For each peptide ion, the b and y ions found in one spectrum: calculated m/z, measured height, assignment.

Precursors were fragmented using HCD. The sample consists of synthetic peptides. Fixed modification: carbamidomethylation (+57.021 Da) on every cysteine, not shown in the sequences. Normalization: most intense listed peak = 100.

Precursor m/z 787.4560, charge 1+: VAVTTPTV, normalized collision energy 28
- mz=171.113 int=9 (b2)
- mz=219.134 int=5 (y2)
- mz=270.181 int=11 (b3)
- mz=316.187 int=100 (y3)
- mz=371.229 int=7 (b4)
- mz=417.234 int=20 (y4)
- mz=472.277 int=15 (b5)
- mz=518.282 int=4 (y5)
- mz=569.329 int=1 (b6)
- mz=617.350 int=2 (y6)
- mz=670.377 int=1 (b7)
- mz=688.388 int=1 (y7)

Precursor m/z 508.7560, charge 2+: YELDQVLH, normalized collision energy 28
- mz=156.077 int=30 (y1)
- mz=269.161 int=25 (y2)
- mz=293.113 int=75 (b2)
- mz=306.161 int=1 (y5^2+)
- mz=362.703 int=4 (y6^2+)
- mz=368.229 int=10 (y3)
- mz=406.197 int=3 (b3)
- mz=496.288 int=11 (y4)
- mz=521.224 int=1 (b4)
- mz=611.315 int=36 (y5)
- mz=724.399 int=100 (y6)
- mz=748.351 int=1 (b6)
- mz=853.441 int=25 (y7)

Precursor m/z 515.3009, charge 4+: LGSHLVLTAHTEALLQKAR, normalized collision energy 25
- mz=171.113 int=1 (b2)
- mz=175.119 int=1 (y1)
- mz=246.156 int=1 (y2)
- mz=251.658 int=1 (y4^2+)
- mz=258.145 int=1 (b3)
- mz=308.200 int=1 (y5^2+)
- mz=374.251 int=1 (y3)
- mz=389.560 int=1 (y10^3+)
- mz=395.204 int=1 (b4)
- mz=413.239 int=1 (y11^3+)
- mz=444.242 int=1 (b13^3+)
- mz=446.766 int=1 (b9^2+)
- mz=446.921 int=1 (y12^3+)
- mz=464.782 int=1 (y8^2+)
- mz=484.616 int=1 (y13^3+)
- mz=502.310 int=2 (y4)
- mz=508.288 int=1 (b5)
- mz=515.296 int=100 (b10^2+)
- mz=515.306 int=100 (y9^2+)
- mz=517.639 int=1 (y14^3+)
- mz=555.333 int=1 (y15^3+)
- mz=562.318 int=1 (b16^3+)
- mz=583.836 int=1 (y10^2+)
- mz=601.020 int=1 (y16^3+)
- mz=607.356 int=1 (b6)
- mz=619.354 int=1 (y11^2+)
- mz=630.030 int=1 (y17^3+)
- mz=649.037 int=2 (y18^3+)
- mz=665.859 int=2 (b13^2+)
- mz=669.878 int=1 (y12^2+)
- mz=720.440 int=1 (b7)
- mz=722.401 int=2 (b14^2+)
- mz=726.420 int=1 (y13^2+)
- mz=775.954 int=1 (y14^2+)
- mz=778.943 int=1 (b15^2+)
- mz=821.488 int=1 (b8)
- mz=892.525 int=1 (b9)
- mz=1029.605 int=1 (y9)

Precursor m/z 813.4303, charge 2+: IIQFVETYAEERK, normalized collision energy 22
- mz=227.175 int=7 (b2)
- mz=303.214 int=6 (y2)
- mz=355.234 int=36 (b3)
- mz=432.257 int=8 (y3)
- mz=502.302 int=17 (b4)
- mz=561.299 int=7 (y4)
- mz=601.371 int=24 (b5)
- mz=700.346 int=100 (y11^2+)
- mz=730.413 int=7 (b6)
- mz=740.378 int=6 (b12^2+)
- mz=756.888 int=8 (y12^2+)
- mz=795.400 int=31 (y6)
- mz=896.447 int=24 (y7)
- mz=1025.490 int=56 (y8)
- mz=1124.558 int=29 (y9)
- mz=1271.627 int=48 (y10)
- mz=1399.685 int=20 (y11)

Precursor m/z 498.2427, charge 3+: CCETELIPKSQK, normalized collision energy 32
- mz=147.113 int=10 (y1)
- mz=245.653 int=1 (y4^2+)
- mz=275.171 int=3 (y2)
- mz=294.179 int=31 (y5^2+)
- mz=321.069 int=9 (b2)
- mz=350.721 int=2 (y6^2+)
- mz=362.203 int=22 (y3)
- mz=407.263 int=1 (y7^2+)
- mz=450.111 int=11 (b3)
- mz=471.785 int=1 (y8^2+)
- mz=490.298 int=8 (y4)
- mz=522.308 int=4 (y9^2+)
- mz=551.159 int=6 (b4)
- mz=586.830 int=3 (y10^2+)
- mz=587.351 int=100 (y5)
- mz=666.845 int=2 (y11^2+)
- mz=680.201 int=23 (b5)
- mz=700.435 int=7 (y6)
- mz=793.286 int=11 (b6)
- mz=813.519 int=4 (y7)
- mz=906.370 int=1 (b7)
- mz=942.562 int=1 (y8)
- mz=1043.609 int=1 (y9)

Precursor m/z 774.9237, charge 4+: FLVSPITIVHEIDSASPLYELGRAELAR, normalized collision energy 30
- mz=175.119 int=4 (y1)
- mz=261.160 int=100 (b2)
- mz=359.240 int=2 (y3)
- mz=360.228 int=4 (b3)
- mz=443.267 int=4 (y8^2+)
- mz=447.260 int=2 (b4)
- mz=463.261 int=1 (y12^3+)
- mz=488.283 int=1 (y4)
- mz=544.313 int=1 (b5)
- mz=589.320 int=2 (y10^2+)
- mz=694.388 int=3 (y12^2+)
- mz=709.699 int=8 (y19^3+)
- mz=737.904 int=3 (y13^2+)
- mz=742.722 int=5 (y20^3+)
- mz=773.423 int=2 (y14^2+)
- mz=780.417 int=3 (y21^3+)
- mz=814.099 int=3 (y22^3+)
- mz=816.939 int=10 (y15^2+)
- mz=846.792 int=68 (b23^3+)
- mz=874.452 int=9 (y16^2+)
- mz=930.994 int=10 (y17^2+)
- mz=946.178 int=58 (y26^3+)
- mz=995.516 int=28 (y18^2+)
- mz=1064.045 int=21 (y19^2+)
- mz=1113.579 int=11 (y20^2+)
- mz=1170.121 int=2 (y21^2+)
- mz=1220.645 int=1 (y22^2+)
- mz=1269.684 int=4 (b23^2+)

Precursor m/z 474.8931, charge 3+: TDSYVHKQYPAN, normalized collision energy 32
- mz=133.061 int=100 (y1)
- mz=204.098 int=17 (y2)
- mz=217.082 int=48 (b2)
- mz=301.151 int=72 (y3)
- mz=464.214 int=16 (y4)
- mz=478.751 int=21 (y8^2+)
- mz=603.799 int=22 (y10^2+)
- mz=720.367 int=15 (y6)
- mz=857.426 int=26 (y7)